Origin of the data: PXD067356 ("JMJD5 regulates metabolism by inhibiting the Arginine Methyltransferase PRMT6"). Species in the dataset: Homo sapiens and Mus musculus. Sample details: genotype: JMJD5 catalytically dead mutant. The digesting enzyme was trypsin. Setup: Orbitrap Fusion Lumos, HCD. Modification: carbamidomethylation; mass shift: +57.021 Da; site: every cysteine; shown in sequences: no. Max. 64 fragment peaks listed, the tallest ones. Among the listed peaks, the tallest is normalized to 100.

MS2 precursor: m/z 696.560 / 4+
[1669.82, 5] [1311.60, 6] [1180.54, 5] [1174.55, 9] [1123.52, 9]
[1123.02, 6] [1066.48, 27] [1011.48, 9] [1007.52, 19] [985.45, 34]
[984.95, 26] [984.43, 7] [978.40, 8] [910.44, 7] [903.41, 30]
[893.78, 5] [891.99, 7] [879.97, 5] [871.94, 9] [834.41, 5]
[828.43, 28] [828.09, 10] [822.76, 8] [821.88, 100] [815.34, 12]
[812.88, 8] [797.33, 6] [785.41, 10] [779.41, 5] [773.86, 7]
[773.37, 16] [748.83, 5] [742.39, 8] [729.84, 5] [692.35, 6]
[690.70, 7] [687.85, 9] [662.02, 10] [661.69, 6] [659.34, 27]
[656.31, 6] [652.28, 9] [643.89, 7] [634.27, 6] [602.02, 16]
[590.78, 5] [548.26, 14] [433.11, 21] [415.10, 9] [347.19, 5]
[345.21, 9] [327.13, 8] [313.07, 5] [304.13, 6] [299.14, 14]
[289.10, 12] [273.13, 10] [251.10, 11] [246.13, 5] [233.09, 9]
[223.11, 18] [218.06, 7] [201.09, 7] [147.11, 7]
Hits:
1. YSAGCIYYYPSFHYTHNPSQAEK: 0.99
Monoisotopic mass: 2782.2122 Da; Share of listed intensity explained: 63%; Bonds covered: 14 of 22; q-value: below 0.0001; Source protein: Protein transport protein Sec24B (SEC24B, O95487); Taxon: Homo sapiens; Order taken from the database: Y1-S2, A3-C5, P10-S11, H16-N17, P18-Q20, A21-E22
Annotated peaks: y14 2+ at 821.88; y16 2+ iso1 at 985.45; y15 2+ at 903.41; y17 2+ at 1066.48; y6 at 659.34; y16 2+ at 984.95; a2 at 223.11; y14 3+ at 548.26; internal-YY-CO at 299.14; b7 at 815.34; internal-AGC at 289.10; b2 at 251.10; y5-NH3 2+ at 273.13; b2-H2O at 233.09; y9 at 1011.48; y10 at 1174.55; b6 at 652.28; y18 2+ iso1 at 1123.52; internal-YY at 327.13; b8 at 978.40; y14-H2O 2+ at 812.88; y8 at 910.44; y1 at 147.11; internal-AE at 201.09; internal-GC at 218.06; b3-H2O at 304.13; b7-H2O at 797.33; y18 2+ at 1123.02; y11 at 1311.60; b6-H2O at 634.27; y11 2+ at 656.31; y12 2+ at 729.84; y3 at 347.19